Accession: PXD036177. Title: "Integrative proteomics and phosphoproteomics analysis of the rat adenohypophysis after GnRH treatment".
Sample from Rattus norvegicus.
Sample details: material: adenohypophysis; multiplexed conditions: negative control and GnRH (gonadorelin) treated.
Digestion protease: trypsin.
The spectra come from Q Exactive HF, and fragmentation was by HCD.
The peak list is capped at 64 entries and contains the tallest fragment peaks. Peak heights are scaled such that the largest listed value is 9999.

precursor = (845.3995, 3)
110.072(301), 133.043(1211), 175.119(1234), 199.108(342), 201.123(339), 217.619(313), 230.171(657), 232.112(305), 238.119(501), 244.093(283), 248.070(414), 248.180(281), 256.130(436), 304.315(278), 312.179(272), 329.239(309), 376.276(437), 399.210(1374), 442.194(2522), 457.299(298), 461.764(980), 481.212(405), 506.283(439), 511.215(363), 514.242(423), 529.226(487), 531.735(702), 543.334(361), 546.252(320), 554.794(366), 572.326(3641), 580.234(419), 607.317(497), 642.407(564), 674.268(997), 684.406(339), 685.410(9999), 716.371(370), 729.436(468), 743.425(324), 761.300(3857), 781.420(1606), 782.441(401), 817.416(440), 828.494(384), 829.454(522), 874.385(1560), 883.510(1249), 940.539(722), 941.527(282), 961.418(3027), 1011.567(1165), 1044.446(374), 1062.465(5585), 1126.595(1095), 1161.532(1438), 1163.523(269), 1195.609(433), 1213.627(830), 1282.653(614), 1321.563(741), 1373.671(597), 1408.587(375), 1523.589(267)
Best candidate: [TMT6plex]-VQDIPTGADSC[Carbamidomethyl]VTSLSC[Carbamidomethyl]DSHR - 99%
Monoisotopic mass: 2533.1740 Da; Mass error: +1.1 ppm; Explained intensity: 80%; Protein match: Regulatory associated protein of MTOR, complex 1 (Rptor, D3ZDU2); Location: 1176-1196; Organism: Rattus norvegicus; Neutral mass: 2533.177 Da; Order taken from the database: P5-T6
Peak annotations: 685.410 is b4, 1062.465 is y9, 761.300 is y6, 572.326 is b3, 961.418 is y8, 442.194 is PTGAD internal, 874.385 is y7, 1161.532 is y10, 399.210 is y3, 883.510 is b6, 175.119 is y1, 133.043 is imm. C(cam), 1011.567 is b8, 1126.595 is b9, 674.268 is y5, 1213.627 is b10, 1321.563 is y11, 940.539 is b7, 531.735 is y9(2+), 230.171 is tag ion, 1373.671 is b11, 238.119 is PTG-H2O internal, 529.226 is PTGADS internal, 256.130 is PTG internal, 1195.609 is b10-H2O, 514.242 is y4, 248.070 is SC[Carbamidomethyl] internal, 481.212 is y8(2+), 1408.587 is y12, 1044.446 is y9-H2O, 199.108 is PT internal, 201.123 is VT internal, 329.239 is b1, 110.072 is imm. H, 457.299 is b2, 244.093 is QD internal, 312.179 is y2